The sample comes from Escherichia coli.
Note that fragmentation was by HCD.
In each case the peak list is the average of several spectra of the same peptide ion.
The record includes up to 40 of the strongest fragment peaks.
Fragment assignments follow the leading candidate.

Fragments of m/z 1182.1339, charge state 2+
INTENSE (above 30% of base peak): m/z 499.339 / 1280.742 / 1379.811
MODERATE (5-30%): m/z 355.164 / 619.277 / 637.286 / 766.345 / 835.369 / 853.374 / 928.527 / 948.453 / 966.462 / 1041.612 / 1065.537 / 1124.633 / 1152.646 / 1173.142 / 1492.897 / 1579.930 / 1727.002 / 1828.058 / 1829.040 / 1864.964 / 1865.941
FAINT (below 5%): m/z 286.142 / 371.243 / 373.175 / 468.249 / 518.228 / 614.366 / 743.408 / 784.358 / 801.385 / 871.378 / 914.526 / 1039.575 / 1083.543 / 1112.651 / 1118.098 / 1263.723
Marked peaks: [(499.339, "y4"), (614.366, "y5"), (743.408, "y6"), (928.527, "y8"), (1041.612, "y9"), (1112.651, "y10"), (1280.742, "y12"), (1379.811, "y13"), (1492.897, "y14"), (1579.930, "y15"), (1727.002, "y16"), (1828.058, "y17"), (914.526, "y17^2"), (1039.575, "y19^2"), (1124.633, "y21^2"), (286.142, "b3"), (373.175, "b4"), (637.286, "b6"), (784.358, "b7"), (1083.543, "b10"), (1263.723, "y12-17"), (355.164, "b4-18"), (518.228, "b5-18"), (619.277, "b6-18"), (766.345, "b7-18"), (853.374, "b8-18"), (966.462, "b9-18"), (1065.537, "b10-18"), (1173.142, "precursor-18^2"), (1829.040, "y17 13C")]
Shortlist: {"DGISYTFSIVPAALGKEDPVRK": 0.99}
Chemical formula: C107H171N27O33
Bond coverage: 15 of 21
Protein match: PFL-like enzyme TdcE (tdcE, P42632)
Order not shown by the fragments: G2-I3, P11-A12, G15-K16, P19-K22